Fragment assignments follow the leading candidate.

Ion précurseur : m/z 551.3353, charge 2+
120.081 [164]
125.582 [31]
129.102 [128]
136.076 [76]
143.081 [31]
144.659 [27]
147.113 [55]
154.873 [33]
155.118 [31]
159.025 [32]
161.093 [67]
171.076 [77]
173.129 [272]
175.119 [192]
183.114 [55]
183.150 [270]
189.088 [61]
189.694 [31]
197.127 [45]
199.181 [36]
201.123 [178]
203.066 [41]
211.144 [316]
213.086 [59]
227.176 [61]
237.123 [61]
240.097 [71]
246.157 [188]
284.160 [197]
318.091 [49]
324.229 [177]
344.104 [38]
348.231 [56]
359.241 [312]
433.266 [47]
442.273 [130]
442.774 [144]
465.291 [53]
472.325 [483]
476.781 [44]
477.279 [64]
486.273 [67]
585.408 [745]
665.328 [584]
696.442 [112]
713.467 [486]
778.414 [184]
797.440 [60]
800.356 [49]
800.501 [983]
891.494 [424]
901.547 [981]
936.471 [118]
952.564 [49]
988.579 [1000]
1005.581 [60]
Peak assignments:
* 175.119 = y(1)
* 246.157 = y(2)
* 359.241 = y(3)
* 472.325 = y(4)
* 585.408 = y(5)
* 713.467 = y(6)
* 800.501 = y(7)
* 901.547 = y(8)
* 988.579 = y(9)
* 201.123 = b(2)
* 696.442 = y(6)-NH3
* 442.273 = y(8)-H2O^2+
* 183.114 = b(2)-H2O
* 284.160 = b(3)-H2O
* 173.129 = a(2)
* 161.093 = internal-ST-CO
* 171.076 = internal-ST-H2O
* 189.088 = internal-ST
* 199.181 = internal-LL-CO
* 227.176 = internal-LL
* 442.774 = y(8)-H2O^2+ 13C
Peptide call: LSTSQLLLAR [confident, 99%]
Mass error: +0.6 ppm; Cleavages seen: 9 of 9; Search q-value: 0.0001; Measured neutral mass: 1100.656 Da

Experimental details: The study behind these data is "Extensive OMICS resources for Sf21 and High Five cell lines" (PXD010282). The study's record names Spodoptera frugiperda and Trichoplusia ni. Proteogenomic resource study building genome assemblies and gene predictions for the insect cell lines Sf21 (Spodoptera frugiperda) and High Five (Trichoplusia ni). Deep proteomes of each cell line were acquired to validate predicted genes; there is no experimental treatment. Experimental condition: strain: High Five; material: cells; extract: tryptic peptides, high pH reversed-phase prefractionated; method: MaxQuant Andromeda peak list, HCD FTMS. Digest: trypsin. Fragments with a clear isotope pattern were recalculated as singly charged ions.